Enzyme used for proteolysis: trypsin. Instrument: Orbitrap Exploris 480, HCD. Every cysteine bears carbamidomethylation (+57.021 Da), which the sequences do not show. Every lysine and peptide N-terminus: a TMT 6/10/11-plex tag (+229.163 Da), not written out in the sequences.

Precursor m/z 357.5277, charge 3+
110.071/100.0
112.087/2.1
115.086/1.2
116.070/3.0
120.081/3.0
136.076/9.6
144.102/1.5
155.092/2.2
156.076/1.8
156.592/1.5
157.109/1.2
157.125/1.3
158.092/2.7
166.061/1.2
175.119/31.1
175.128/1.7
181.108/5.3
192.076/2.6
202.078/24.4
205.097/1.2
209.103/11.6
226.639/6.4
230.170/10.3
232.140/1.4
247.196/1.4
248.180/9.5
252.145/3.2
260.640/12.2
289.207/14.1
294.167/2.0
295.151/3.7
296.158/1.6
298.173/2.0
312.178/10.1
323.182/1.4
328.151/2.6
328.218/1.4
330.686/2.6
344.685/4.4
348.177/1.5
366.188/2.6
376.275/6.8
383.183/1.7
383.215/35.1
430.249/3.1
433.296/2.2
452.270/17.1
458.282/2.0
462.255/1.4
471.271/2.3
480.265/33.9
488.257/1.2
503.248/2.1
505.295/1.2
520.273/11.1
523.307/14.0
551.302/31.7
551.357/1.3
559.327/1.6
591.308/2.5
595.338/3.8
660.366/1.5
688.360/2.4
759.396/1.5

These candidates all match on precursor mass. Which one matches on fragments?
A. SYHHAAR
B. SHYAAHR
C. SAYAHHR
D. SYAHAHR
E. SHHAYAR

D, that is, SYAHAHR.

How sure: fairly high
Fragment matches: 175.119 = y1 +R, 312.178 = y2 +H, 156.592 = y2^2+, 383.215 = y3 +A, 520.273 = y4 +H, 260.640 = y4^2+, 591.308 = y5 +A, 296.158 = y5^2+, 480.265 = b2 +SY, 551.302 = b3 +A, 688.360 = b4 +H, 344.685 = b4^2+, 759.396 = b5 +A, 157.109 = y1-H2O, 158.092 = y1-NH3, 294.167 = y2-H2O, 295.151 = y2-NH3, 366.188 = y3-NH3, 503.248 = y4-NH3, 462.255 = b2-H2O, 289.207 = a1, 452.270 = a2, 523.307 = a3, 660.366 = a4, 181.108 = internal AH-CO, 209.103 = internal AH, 110.071 = immonium H, 112.087 = immonium R-NH3, 136.076 = immonium Y, 230.170 = intact tag